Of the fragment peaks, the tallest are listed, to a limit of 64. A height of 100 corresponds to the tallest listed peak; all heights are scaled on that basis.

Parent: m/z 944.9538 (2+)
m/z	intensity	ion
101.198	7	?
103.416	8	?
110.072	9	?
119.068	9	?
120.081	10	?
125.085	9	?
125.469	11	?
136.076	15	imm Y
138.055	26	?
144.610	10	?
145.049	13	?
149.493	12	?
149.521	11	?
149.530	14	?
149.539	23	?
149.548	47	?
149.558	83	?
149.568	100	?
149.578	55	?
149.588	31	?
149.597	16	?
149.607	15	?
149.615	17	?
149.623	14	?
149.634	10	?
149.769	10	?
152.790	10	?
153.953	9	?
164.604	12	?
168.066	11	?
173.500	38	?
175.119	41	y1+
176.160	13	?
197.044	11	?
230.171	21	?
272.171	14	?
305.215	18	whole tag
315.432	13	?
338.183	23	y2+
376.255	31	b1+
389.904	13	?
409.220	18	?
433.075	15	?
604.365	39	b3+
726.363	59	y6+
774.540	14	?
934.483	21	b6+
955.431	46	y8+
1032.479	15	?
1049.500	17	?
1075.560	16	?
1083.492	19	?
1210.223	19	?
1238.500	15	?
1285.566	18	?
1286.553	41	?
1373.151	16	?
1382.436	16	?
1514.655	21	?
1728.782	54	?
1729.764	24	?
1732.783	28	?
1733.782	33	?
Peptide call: [TMTpro]-ALDQSDNDMSAVYR
Confidence: highly likely, 90%
Elemental formula: C72[13C]7H126N20[15N]2O29S; Theoretical neutral mass: 1887.8957 Da; Error: -1.4 ppm; Matched intensity: 20%; Bonds covered: 6 of 13; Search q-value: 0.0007; Source protein: Cytokine-like nuclear factor N-PAC (Glyr1, Q922P9); Species: Mus musculus; Precursor neutral mass: 1887.893 Da; Order taken from the database: L2-D3, Q4-D6, N7-D8, M9-V12

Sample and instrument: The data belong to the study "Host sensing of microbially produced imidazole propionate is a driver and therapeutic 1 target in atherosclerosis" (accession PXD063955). Taxonomy: Mus musculus. enzyme=trypsin. Instrument: Orbitrap Fusion; fragmentation: HCD.